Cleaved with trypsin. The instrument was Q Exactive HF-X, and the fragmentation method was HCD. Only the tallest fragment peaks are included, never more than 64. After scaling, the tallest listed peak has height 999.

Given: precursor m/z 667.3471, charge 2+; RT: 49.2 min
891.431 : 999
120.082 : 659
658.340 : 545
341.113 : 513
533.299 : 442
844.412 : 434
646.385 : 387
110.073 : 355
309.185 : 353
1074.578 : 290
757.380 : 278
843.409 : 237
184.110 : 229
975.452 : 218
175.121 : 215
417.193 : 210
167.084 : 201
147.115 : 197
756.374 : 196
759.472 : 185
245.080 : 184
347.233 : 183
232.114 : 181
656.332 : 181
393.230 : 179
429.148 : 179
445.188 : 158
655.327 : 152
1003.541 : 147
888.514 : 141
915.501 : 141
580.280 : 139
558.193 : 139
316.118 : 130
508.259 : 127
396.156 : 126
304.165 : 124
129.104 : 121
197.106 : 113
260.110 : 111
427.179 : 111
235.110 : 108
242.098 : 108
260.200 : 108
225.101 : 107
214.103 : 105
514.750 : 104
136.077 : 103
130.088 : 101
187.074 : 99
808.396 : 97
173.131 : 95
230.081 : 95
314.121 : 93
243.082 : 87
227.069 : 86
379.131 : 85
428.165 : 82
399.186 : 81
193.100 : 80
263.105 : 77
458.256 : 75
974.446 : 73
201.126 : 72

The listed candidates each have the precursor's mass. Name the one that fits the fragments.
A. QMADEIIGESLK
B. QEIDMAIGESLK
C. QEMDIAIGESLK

Answer: A

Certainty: 99%
Identified fragments:
147.115 y1+
260.200 y2+
347.233 y3+
533.299 y5+
646.385 y6+
759.472 y7+
888.514 y8+
1003.541 y9+
1074.578 y10+
260.110 b2+
129.104 y1-H2O+
130.088 y1-NH3+
242.098 b2-H2O+
243.082 b2-NH3+
314.121 b3-NH3+
428.165 b4-H2O+
429.148 b4-NH3+
558.193 b5-NH3+
232.114 a2+
658.340 precursor-H2O++
316.118 int(ADE)